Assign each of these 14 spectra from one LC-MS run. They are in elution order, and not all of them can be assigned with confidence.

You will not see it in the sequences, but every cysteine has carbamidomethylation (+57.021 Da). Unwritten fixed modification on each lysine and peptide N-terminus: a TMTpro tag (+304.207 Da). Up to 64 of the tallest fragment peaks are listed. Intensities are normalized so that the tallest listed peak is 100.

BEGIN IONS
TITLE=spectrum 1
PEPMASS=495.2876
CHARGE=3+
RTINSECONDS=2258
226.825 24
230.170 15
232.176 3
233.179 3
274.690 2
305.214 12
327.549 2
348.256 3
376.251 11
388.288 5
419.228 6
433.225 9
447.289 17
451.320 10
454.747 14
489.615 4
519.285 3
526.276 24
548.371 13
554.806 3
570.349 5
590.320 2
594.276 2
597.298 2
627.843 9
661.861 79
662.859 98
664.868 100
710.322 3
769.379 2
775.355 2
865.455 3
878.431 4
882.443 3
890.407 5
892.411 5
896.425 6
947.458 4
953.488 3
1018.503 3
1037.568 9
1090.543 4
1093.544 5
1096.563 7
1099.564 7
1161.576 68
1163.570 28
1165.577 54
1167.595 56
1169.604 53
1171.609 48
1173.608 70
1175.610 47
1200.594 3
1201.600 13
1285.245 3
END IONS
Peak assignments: none
Ranked matches: no confident match

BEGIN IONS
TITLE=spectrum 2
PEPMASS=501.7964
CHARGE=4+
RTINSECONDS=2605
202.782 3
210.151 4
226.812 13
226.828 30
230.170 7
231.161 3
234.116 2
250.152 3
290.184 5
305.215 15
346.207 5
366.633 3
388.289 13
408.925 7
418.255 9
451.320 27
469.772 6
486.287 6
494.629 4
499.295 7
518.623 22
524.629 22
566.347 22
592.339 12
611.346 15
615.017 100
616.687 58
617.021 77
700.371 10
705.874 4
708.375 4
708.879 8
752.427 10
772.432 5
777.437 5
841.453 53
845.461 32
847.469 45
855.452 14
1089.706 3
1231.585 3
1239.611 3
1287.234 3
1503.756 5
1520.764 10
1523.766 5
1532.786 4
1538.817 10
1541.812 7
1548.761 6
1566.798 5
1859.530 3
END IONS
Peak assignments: y1 at 451.320 | b7 3+ at 518.623 | y2 at 566.347 | cleaved tag at 305.215 | y3 at 752.427 | b5 3+ at 418.255 | b7 2+ at 777.437 | b3 2+ at 346.207 | y7 2+ at 772.432 | b1 2+ at 231.161
Ranked matches:
1. RTEKEWDK	weak, 60%

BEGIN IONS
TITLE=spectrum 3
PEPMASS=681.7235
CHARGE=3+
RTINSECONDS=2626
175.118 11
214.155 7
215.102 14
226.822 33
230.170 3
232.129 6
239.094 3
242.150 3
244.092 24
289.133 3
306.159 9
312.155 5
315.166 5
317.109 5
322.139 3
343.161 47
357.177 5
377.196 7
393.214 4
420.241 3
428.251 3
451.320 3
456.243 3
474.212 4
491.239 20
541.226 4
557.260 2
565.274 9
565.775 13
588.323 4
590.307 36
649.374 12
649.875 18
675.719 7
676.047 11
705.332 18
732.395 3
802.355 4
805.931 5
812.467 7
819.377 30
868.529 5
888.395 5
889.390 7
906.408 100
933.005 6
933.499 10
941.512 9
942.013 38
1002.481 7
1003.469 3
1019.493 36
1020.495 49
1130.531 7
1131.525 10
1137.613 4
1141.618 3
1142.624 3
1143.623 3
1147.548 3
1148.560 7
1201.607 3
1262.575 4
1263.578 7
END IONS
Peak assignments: p-NH3 3+ at 676.047 | y12 2+ at 812.467 | p-H2O 3+ at 675.719 | y4 at 868.529 | b9 2+ at 588.323 | b1 at 420.241 | y1 at 451.320
Ranked matches:
1. DVATGGRVDRFNK	strong, 90%

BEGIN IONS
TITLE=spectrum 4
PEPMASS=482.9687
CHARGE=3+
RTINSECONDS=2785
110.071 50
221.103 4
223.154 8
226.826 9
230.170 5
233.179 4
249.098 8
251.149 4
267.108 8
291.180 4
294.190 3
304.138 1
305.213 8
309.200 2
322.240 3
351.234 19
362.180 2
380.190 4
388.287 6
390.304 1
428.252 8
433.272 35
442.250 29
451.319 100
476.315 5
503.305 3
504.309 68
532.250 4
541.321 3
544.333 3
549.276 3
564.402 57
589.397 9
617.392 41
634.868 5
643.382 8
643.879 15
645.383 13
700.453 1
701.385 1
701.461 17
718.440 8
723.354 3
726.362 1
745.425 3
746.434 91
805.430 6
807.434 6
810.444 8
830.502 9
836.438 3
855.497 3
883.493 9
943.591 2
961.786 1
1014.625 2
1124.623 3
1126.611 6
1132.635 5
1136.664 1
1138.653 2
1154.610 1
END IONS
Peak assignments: y1 at 451.319 | b4 at 746.434 | b2 at 504.309 | y2 at 564.402 | H immonium at 110.071 | b3 at 617.392 | b1 at 433.272 | b5 2+ at 442.250 | y3 2+ at 351.234 | y3 at 701.461 | y4 at 830.502 | b5 at 883.493 | a3 at 589.397 | internal EH at 267.108 | a4 at 718.440 | cleaved tag at 305.213 | internal HI-CO at 223.154 | internal EH-H2O at 249.098 | a2 at 476.315 | internal IEH at 380.190 | internal HI at 251.149 | a5 at 855.497 | y6 at 1014.625 | y5 at 943.591 | internal IEH-H2O at 362.180
Ranked matches:
1. QAIEHIK	very strong, 99%

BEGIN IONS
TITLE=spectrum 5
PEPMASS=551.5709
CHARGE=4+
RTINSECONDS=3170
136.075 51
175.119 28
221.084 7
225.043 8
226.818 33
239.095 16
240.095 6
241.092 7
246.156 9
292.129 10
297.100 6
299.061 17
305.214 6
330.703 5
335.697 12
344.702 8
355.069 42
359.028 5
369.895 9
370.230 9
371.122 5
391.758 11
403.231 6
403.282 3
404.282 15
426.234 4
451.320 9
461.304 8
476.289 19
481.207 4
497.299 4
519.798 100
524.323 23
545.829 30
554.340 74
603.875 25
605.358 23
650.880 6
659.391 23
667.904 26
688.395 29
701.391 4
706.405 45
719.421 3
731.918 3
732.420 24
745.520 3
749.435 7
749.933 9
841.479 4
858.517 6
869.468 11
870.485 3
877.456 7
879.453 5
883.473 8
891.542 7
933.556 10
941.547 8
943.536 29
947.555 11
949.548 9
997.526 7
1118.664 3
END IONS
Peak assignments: y9 2+ at 554.340 | Y immonium at 136.075 | b5 at 706.405 | y9-NH3 2+ at 545.829 | b5-H2O at 688.395 | y1 at 175.119 | y11 2+ at 667.904 | y10 2+ at 603.875 | y11-NH3 2+ at 659.391 | b4 at 605.358 | b1 at 404.282 | y6 2+ at 391.758 | b6 at 869.468 | internal YQ at 292.129 | y12 2+ iso1 at 749.933 | y9 3+ iso1 at 370.230 | y9 3+ at 369.895 | b2 at 461.304 | b7 at 997.526 | y12 2+ at 749.435 | cleaved tag at 305.214 | y8-NH3 2+ at 497.299
Ranked matches:
1. VGGSTYQVPVEVRPVRR	very strong, 99%

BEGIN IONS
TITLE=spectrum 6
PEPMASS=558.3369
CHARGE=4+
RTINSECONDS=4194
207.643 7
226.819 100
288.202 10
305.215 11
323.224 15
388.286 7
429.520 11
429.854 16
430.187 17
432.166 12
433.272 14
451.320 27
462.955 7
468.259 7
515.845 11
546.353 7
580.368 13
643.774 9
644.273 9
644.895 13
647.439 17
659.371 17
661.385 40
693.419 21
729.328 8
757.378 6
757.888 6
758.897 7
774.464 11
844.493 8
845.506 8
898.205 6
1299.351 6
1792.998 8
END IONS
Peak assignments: b3 at 661.385 | y1 at 451.320 | y6 2+ at 693.419 | b1 at 433.272 | y4 2+ at 580.368 | y5 2+ at 644.895 | cleaved tag at 305.215 | b4 at 774.464 | y3 2+ at 515.845 | b5 at 845.506 | b2 at 546.353
Ranked matches:
1. QIDLAPEEFKK	very strong, 99%

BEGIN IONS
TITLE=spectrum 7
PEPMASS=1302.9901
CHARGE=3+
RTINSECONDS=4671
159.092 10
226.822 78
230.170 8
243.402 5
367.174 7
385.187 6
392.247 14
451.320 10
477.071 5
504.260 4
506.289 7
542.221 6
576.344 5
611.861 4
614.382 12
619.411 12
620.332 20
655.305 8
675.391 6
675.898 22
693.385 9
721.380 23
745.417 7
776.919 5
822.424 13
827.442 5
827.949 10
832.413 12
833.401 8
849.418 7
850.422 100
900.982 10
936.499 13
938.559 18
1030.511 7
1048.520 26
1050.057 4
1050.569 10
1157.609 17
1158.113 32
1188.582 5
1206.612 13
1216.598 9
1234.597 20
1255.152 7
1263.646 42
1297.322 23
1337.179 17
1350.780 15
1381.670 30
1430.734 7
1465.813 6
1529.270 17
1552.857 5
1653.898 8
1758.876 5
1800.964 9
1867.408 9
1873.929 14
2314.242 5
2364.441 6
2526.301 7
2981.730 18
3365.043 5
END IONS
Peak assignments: b5 at 850.422 | y20 2+ at 1263.646 | y18 2+ iso1 at 1158.113 | b9 at 1381.670 | b7 at 1048.520 | p-NH3 3+ at 1297.322 | b4 at 721.380 | y9 2+ at 675.898 | b8 at 1234.597 | b3 at 620.332 | y5 at 938.559 | y24 2+ at 1529.270 | y18 2+ at 1157.609 | y21 2+ at 1337.179 | y9 at 1350.780 | b1 at 392.247 | a5 at 822.424 | y14 2+ at 936.499 | y19-NH3 2+ at 1206.612 | y2 at 614.382 | b5-H2O at 832.413 | y12 2+ iso1 at 827.949 | y13 2+ at 900.982 | y1 at 451.320 | W immonium at 159.092 | b8-H2O at 1216.598 | a4 at 693.385 | y13 at 1800.964 | y12 at 1653.898 | internal PDSQNL at 655.305 | b5-NH3 at 833.401 | y20 at 2526.301 | b2 at 506.289 | y20-NH3 2+ at 1255.152 | internal PTW-H2O at 367.174 | b7-H2O at 1030.511 | y10 at 1465.813 | internal PDSQN at 542.221 | internal PTW at 385.187 | y12 2+ at 827.442 | y11 2+ at 776.919 | y11 at 1552.857 | y18 at 2314.242 | y7 2+ at 576.344 | y8 2+ at 611.861 | y16 2+ at 1050.057
Ranked matches:
1. SNNTEPTWFPDSQNLAFTSDQAGRPQVYK	very strong, 99%

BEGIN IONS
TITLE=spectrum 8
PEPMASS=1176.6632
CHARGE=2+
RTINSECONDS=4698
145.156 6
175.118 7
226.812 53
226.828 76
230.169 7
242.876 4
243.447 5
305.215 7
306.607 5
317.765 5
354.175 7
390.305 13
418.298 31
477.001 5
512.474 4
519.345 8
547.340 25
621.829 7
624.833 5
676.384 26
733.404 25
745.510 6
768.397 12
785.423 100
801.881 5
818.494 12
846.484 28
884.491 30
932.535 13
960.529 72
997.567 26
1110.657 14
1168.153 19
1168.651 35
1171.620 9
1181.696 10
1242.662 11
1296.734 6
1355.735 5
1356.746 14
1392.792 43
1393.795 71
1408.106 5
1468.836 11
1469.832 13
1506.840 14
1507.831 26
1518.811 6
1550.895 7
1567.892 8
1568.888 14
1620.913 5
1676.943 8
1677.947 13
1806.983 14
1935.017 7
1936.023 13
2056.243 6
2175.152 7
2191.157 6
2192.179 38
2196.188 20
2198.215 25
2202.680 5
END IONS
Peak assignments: y7 at 785.423 | b6 at 960.529 | y13 iso1 at 1393.795 | y13 at 1392.792 | p-NH3 2+ iso1 at 1168.651 | b1 at 418.298 | y8 at 884.491 | b5 at 846.484 | y14 iso1 at 1507.831 | y9 at 997.567 | b3 at 676.384 | b4 at 733.404 | b2 at 547.340 | p-NH3 2+ at 1168.153 | y14 at 1506.840 | b12 iso1 at 1568.888 | y10 at 1110.657 | a6 at 932.535 | y18 iso1 at 1936.023 | y16 iso1 at 1677.947 | b11 iso1 at 1469.832 | a1 at 390.305 | a5 at 818.494 | y7-NH3 at 768.397 | b11 at 1468.836 | b9 at 1242.662 | y11 at 1181.696 | b8 at 1171.620 | b12 at 1567.892 | a2 at 519.345 | y16 at 1676.943 | internal PQQ at 354.175 | y18 at 1935.017 | cleaved tag at 305.215 | y1 at 175.118 | b10 at 1355.735
Ranked matches:
1. LEEGLNPNAILVPQQGVTR	very strong, 99%

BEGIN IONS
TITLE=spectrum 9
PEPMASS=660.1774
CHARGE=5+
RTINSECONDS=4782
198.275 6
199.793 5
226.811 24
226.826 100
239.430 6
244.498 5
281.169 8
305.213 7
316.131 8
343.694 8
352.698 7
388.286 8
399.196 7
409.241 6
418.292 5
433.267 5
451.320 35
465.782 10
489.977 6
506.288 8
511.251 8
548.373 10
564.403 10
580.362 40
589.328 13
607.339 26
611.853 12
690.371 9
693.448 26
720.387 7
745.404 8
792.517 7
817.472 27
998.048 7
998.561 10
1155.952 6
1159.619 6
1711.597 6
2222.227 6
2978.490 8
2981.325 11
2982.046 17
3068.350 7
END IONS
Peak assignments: y2 at 580.362 | y1 at 451.320 | b5 at 817.472 | b3 at 607.339 | y3 at 693.448 | b3-H2O at 589.328 | internal PEVNA at 511.251 | b2 at 506.288 | b13 2+ at 998.048 | cleaved tag at 305.213 | internal DGKD at 720.387 | y4 at 792.517
Ranked matches:
1. SNTPILVDGKDVM(ox)PEVNAVLEK	weak, 45%
2. SNTPIIVDGKDVM(ox)PEVNAVLEK	weak, 45%
Mass alone cannot separate the I and L versions.

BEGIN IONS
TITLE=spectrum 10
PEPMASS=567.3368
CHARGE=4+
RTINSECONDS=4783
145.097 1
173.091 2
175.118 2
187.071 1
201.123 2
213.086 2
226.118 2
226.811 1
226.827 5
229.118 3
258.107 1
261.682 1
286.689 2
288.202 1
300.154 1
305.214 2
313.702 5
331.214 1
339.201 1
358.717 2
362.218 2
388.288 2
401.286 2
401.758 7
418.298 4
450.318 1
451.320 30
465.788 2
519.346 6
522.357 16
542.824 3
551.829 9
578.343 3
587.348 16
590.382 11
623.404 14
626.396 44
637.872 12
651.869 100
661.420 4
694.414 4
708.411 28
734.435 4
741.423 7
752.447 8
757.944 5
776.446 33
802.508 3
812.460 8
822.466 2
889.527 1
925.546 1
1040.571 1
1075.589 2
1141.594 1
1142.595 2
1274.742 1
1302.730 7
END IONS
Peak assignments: y1 at 451.320 | b8 2+ at 587.348 | y4 at 752.447 | b4 2+ at 401.758 | b11 2+ at 757.944 | y4-H2O at 734.435 | b8-H2O 2+ at 578.343 | b4 at 802.508 | cleaved tag at 305.214
Ranked matches:
1. VLERSNAVDLIVSDK	strong, 90%

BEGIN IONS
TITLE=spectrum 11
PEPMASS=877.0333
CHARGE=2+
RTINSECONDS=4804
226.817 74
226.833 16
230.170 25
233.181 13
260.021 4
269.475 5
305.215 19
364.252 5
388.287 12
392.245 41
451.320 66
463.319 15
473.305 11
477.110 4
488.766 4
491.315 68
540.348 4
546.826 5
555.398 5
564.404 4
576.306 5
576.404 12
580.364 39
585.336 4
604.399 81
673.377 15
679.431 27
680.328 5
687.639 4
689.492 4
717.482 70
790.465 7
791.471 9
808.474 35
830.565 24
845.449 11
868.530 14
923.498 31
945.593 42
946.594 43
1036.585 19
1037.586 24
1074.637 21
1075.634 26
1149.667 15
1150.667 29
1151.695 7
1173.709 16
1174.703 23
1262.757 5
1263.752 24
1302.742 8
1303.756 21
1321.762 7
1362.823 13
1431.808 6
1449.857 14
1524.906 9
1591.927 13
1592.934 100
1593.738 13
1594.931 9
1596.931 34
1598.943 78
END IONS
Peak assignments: y1 at 451.320 | y6 at 946.594 | b3 at 679.431 | b7 iso1 at 1075.634 | b7 at 1074.637 | cleaved tag at 305.215 | p-NH3 2+ at 868.530 | b9 at 1302.742 | b4-NH3 at 790.465 | y2 at 564.404
Ranked matches:
1. RFAQAPVDLK	very weak, 35%

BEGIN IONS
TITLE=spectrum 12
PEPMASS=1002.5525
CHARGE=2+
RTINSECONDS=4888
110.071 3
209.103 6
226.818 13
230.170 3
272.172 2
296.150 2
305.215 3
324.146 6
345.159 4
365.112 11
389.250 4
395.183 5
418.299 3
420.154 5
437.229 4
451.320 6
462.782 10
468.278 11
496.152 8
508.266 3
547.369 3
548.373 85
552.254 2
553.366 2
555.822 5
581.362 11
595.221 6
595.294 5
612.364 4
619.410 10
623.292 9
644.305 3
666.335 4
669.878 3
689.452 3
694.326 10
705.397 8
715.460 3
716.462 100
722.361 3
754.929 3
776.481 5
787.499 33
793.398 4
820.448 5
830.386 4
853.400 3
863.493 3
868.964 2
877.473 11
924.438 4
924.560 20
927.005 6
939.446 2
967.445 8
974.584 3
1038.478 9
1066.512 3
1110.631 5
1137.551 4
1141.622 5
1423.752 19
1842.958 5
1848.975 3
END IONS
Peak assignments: none
Ranked matches: not identified

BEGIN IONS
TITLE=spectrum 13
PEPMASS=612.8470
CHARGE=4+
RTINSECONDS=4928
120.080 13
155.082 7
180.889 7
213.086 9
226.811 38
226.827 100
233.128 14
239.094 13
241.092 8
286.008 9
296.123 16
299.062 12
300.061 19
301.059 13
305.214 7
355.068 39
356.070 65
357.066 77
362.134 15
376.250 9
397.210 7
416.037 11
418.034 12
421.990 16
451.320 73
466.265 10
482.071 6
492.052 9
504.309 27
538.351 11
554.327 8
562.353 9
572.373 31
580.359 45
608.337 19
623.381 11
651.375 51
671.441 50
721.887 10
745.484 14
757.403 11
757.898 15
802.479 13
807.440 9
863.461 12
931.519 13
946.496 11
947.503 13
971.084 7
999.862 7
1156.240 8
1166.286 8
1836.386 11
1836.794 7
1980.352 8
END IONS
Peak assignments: y1 at 451.320 | b4 at 671.441 | y2 at 580.359 | b3 at 572.373 | p-H2O 4+ at 608.337 | b6 at 931.519 | b5 at 802.479 | y2-H2O at 562.353 | internal PGLE at 397.210 | cleaved tag at 305.214
Ranked matches:
1. GPLVMEVNASPGLEGIEK	strong, 90%

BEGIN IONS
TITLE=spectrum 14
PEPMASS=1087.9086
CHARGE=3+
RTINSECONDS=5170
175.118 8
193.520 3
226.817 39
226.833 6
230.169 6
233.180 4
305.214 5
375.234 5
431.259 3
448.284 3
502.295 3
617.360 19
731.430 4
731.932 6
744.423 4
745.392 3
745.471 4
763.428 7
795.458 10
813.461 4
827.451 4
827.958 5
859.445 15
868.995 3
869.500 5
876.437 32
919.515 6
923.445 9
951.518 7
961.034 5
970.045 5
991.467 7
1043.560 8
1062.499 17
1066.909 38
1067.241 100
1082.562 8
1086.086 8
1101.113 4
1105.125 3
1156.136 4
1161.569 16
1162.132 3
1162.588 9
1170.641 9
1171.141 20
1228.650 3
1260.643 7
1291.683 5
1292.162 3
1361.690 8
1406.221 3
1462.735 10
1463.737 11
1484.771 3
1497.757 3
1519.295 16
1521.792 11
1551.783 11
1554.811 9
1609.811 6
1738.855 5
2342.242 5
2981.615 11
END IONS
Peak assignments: y8 at 876.437 | y19 2+ iso1 at 1171.141 | y5 at 617.360 | y10 at 1062.499 | y11 at 1161.569 | y14 iso1 at 1463.737 | y14 at 1462.735 | y19 2+ at 1170.641 | y13 at 1361.690 | y1 at 175.118 | y9 at 991.467 | y12 at 1260.643 | y15 at 1609.811 | y3 at 375.234 | cleaved tag at 305.214 | b17-NH3 2+ at 1228.650 | y19-NH3 2+ at 1162.132 | b2-CH4SO at 502.295
Ranked matches:
1. M(ox)NQLDGIKQFTTVVADSGDIESIR	very strong, 99%

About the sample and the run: Protease: trypsin. The experiment used Orbitrap Fusion Lumos as its mass spectrometer.